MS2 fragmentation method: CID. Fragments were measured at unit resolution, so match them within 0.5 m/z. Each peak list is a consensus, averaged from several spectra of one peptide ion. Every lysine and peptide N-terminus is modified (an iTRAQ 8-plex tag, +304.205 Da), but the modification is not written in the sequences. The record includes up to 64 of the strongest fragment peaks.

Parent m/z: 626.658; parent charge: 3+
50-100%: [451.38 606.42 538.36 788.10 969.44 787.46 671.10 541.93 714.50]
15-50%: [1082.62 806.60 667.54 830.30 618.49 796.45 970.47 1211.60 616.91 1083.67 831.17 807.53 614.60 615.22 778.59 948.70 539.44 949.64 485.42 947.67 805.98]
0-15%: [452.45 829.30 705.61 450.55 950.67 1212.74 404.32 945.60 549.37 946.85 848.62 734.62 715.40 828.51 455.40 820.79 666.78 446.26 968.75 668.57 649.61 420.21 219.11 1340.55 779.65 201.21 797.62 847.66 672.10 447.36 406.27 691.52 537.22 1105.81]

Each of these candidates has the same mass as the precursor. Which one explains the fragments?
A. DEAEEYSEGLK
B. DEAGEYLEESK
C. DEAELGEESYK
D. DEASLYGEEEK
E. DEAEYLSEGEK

B. The counts of b and y ions that match are 3 for A, 13 for B, 5 for C, 4 for D and 3 for E.

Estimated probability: 99%
Explained peaks: y1 (451.38) | y2 (538.36) | y3 (667.54) | y4 (796.45) | y5(2+) (455.40) | y6(2+) (537.22) | b1 (420.21) | b2 (549.37) | b6 (969.44) | b6(2+) (485.42) | b7 (1082.62) | b7(2+) (541.93) | b8 (1211.60) | b8(2+) (606.42) | b9 (1340.55) | b9(2+) (671.10) | b10(2+) (714.50) | y5-H2O(2+) (446.26) | b10-H2O(2+) (705.61) | y1+i (452.45) | y2+i (539.44) | y3+i (668.57) | y4+i (797.62) | b6+i (970.47) | b7+i (1083.67) | b8+i (1212.74)